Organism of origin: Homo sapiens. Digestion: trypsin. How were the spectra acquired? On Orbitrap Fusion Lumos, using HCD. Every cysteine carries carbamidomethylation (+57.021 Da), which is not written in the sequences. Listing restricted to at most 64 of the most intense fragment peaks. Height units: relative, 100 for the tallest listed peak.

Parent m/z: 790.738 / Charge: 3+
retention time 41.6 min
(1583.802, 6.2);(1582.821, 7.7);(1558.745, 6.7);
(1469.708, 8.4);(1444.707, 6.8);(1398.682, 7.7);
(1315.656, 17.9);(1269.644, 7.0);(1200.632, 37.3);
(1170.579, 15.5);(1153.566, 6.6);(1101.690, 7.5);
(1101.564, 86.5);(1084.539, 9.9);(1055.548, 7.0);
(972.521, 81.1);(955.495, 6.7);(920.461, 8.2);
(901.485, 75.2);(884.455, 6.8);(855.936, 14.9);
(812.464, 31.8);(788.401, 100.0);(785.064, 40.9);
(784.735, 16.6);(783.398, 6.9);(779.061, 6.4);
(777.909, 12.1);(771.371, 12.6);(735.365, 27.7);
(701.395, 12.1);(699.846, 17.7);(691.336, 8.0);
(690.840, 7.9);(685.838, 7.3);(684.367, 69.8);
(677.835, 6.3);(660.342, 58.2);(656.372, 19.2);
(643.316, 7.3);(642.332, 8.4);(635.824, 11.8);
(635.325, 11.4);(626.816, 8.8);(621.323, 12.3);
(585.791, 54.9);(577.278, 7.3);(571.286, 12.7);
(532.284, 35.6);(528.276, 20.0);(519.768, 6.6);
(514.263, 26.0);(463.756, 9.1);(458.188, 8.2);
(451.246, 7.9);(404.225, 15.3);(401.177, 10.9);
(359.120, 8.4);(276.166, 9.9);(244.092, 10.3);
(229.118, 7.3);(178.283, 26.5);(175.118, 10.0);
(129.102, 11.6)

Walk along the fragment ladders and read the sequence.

The precursor ion at m/z 790.738 carries charge 3+, so its neutral mass is 2369.192 Da.

For the y series, read from the C-terminus and start from water plus a proton (19.018):
y1 175.118: +156.100 = R
y2 276.166: +101.048 = T
y3 404.225: +128.059 = Q
y4 532.284: +128.059 = Q
y5 660.342: +128.058 = Q
y6 788.401: +128.059 = Q
y7 901.485: +113.084 = L/I
y8 972.521: +71.036 = A
y9 1101.564: +129.043 = E
y10 1200.632: +99.068 = V
y11 1315.656: +115.024 = D
y12 1444.707: +129.051 = E
y13 1558.745: +114.038 = N
MH+ - last y ion: 811.45 = a gap, left open

b series, N-terminal end first, starting from the mass of a proton (1.007):
b? 401.177: +400.170 = a gap, left open
b? 514.263: +113.086 = L/I
b? 571.286: +57.023 = G
b? 684.367: +113.081 = L/I
b? 812.464: +128.097 = K
b? 1055.548: +243.084 = perhaps D + Q, or E + N, or G + W (order unknown)
b? 1170.579: +115.031 = D
b? 1269.644: +99.065 = V
b? 1398.682: +129.038 = E

Together the steps give [400.170 Da]LGLKNEDVEALQQQQTR, with each open stretch written as its mass. Mass does not tell L from I, so L stands for either.

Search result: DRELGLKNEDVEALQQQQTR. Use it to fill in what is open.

- DRE: calculated 400.171, observed 400.170
Total: 2369.194 Da calculated, 2369.192 Da from the precursor.

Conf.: 99%
Peak assignments:
175.118 → y1+
229.118 → internal VE
244.092 → internal NE
276.166 → y2+
359.120 → internal NED
401.177 → b3+
404.225 → y3+
451.246 → y7++
458.188 → internal NEDV
463.756 → b8++
514.263 → b4+
519.768 → b9-NH3++
528.276 → b9++
532.284 → y4+
571.286 → b5+
577.278 → b10-NH3++
585.791 → b10++
626.816 → b11-NH3++
635.325 → b11++
635.824 → b11++ M+1
642.332 → y5-H2O+
643.316 → y5-NH3+
656.372 → a6+
660.342 → y5+
684.367 → b6+
690.840 → b12-H2O++
691.336 → b12-NH3++
699.846 → b12++
735.365 → b13++
771.371 → y6-NH3+
783.398 → b14-NH3++
784.735 → prec-H2O+++
785.064 → prec-NH3+++
788.401 → y6+
812.464 → b7+
855.936 → b15++
884.455 → y7-NH3+
901.485 → y7+
920.461 → y16-NH3++
955.495 → y8-NH3+
972.521 → y8+
1055.548 → b9+
1084.539 → y9-NH3+
1101.564 → y9+
1170.579 → b10+
1200.632 → y10+
1269.644 → b11+
1315.656 → y11+
1398.682 → b12+
1444.707 → y12+
1558.745 → y13+